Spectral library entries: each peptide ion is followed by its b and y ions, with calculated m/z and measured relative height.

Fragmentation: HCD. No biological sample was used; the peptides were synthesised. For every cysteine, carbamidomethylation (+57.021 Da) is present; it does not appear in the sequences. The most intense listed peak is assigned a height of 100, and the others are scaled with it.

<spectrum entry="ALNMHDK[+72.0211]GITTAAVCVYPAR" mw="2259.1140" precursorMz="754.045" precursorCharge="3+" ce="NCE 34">
<mass_to_charge>172.108 175.119 185.128 299.171 343.209 506.272 567.271 577.287 605.341 682.298 882.414 915.962 939.435 1052.519 1153.567 1396.689</mass_to_charge>
<int>4.9 100.0 16.8 11.3 51.5 95.1 8.0 14.5 61.6 14.1 22.4 10.2 82.4 51.2 13.9 26.5</int>
<ion>"y3 2+" "y1" "b2" "b3" "y3" "y4" "b5" "b10 2+" "y5" "b6" "b7" "y16 2+" "b8" "b9" "b10" "b13"</ion>
</spectrum>

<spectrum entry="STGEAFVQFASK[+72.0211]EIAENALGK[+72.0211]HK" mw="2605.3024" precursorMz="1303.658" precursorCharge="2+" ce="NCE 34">
<mass_to_charge>147.113 284.172 446.188 484.288 541.309 593.257 654.393 839.473 1039.553 1152.637 1281.680 1568.828 1639.865 1786.933</mass_to_charge>
<int>64.9 56.3 43.1 36.2 100.0 41.7 45.9 54.7 95.6 49.6 79.4 55.8 43.4 36.2</int>
<ion>"y1" "y2" "b5" "y3" "y4" "b6" "y5" "y7" "y9" "y10" "y11" "y13" "y14" "y15"</ion>
</spectrum>

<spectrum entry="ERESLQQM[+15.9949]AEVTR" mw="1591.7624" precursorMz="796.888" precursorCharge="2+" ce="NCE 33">
<mass_to_charge>175.119 276.167 286.151 372.188 375.235 415.194 436.217 502.226 504.278 509.735 575.315 615.310 732.367 743.368 850.409 871.427 978.467 1018.462 1089.499 1178.583 1218.542 1307.626 1317.610 1418.658</mass_to_charge>
<int>100.0 25.4 27.2 3.6 61.6 12.5 7.9 7.0 8.9 12.8 28.6 11.2 63.0 47.6 18.9 17.7 17.5 5.2 4.9 13.4 23.3 17.1 9.6 9.1</int>
<ion>"y1" "y2" "b2" "b6 2+" "y3" "b3" "b7 2+" "b4" "y4" "b8 2+" "y5" "b5" "y12 2+" "b6" "y7" "b7" "y8" "b8" "b9" "y10" "b10" "y11" "b11" "b12"</ion>
</spectrum>

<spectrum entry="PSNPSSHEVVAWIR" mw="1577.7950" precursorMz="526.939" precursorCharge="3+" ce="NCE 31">
<mass_to_charge>175.119 185.092 288.203 299.135 354.159 418.680 468.215 474.282 505.283 517.749 545.319 548.799 570.252 592.315 640.841 644.388 697.862 707.311 741.378 743.456 836.353 872.499 935.422 1009.558 1034.490 1096.590 1105.527 1183.622 1280.675</mass_to_charge>
<int>94.0 72.2 23.3 44.6 49.5 100.0 35.8 34.4 44.5 20.2 73.3 5.1 5.3 16.3 98.9 84.3 31.7 13.4 75.7 87.1 4.9 68.8 3.4 13.1 2.4 16.9 2.7 8.8 7.0</int>
<ion>"y1" "b2" "y2" "b3" "b7 2+" "b8 2+" "b9 2+" "y3" "y8 2+" "b10 2+" "y4" "y9 2+" "b6" "y10 2+" "y11 2+" "y5" "y12 2+" "b7" "y13 2+" "y6" "b8" "y7" "b9" "y8" "b10" "y9" "b11" "y10" "y11"</ion>
</spectrum>

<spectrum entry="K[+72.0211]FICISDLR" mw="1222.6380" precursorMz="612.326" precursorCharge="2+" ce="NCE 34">
<mass_to_charge>175.119 288.203 348.192 403.230 461.276 490.262 603.346</mass_to_charge>
<int>28.7 100.0 53.1 5.3 30.9 23.4 23.9</int>
<ion>"y1" "y2" "b2" "y3" "b3" "y4" "y5"</ion>
</spectrum>

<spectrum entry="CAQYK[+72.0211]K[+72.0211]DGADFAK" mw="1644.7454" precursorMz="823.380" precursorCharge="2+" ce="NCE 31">
<mass_to_charge>147.113 218.150 362.169 365.218 480.245 551.282 608.304 643.817 707.846 723.331 743.365 923.429 923.447 1095.478 1123.563 1286.626 1414.685</mass_to_charge>
<int>37.2 47.6 4.4 3.1 25.6 2.4 18.8 5.3 2.2 21.8 6.7 5.6 94.0 100.0 26.6 21.7 11.7</int>
<ion>"y1" "y2" "y7 2+" "y3" "y4" "y5" "y6" "y10 2+" "y11 2+" "y7" "y12 2+" "b6" "y8" "b8" "y9" "y10" "y11"</ion>
</spectrum>

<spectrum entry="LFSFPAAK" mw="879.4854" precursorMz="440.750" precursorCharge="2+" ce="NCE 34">
<mass_to_charge>147.113 218.150 261.160 289.187 348.192 386.240 533.308 620.340 767.409</mass_to_charge>
<int>9.5 25.0 6.2 9.3 0.9 100.0 10.1 35.6 14.5</int>
<ion>"y1" "y2" "b2" "y3" "b3" "y4" "y5" "y6" "y7"</ion>
</spectrum>

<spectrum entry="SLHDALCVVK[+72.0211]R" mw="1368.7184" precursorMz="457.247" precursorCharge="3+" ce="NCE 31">
<mass_to_charge>175.119 188.121 201.123 227.108 237.655 319.169 338.182 375.235 453.209 474.303 516.779 524.246 573.372 585.308 637.330 797.361 896.429</mass_to_charge>
<int>24.4 0.9 3.3 2.3 6.2 3.7 6.1 34.7 11.1 100.0 1.9 29.5 59.1 0.3 30.7 0.3 0.1</int>
<ion>"y1" "y2 2+" "b2" "b4 2+" "y3 2+" "b6 2+" "b3" "y2" "b4" "y3" "y8 2+" "b5" "y4" "y9 2+" "b6" "b7" "b8"</ion>
</spectrum>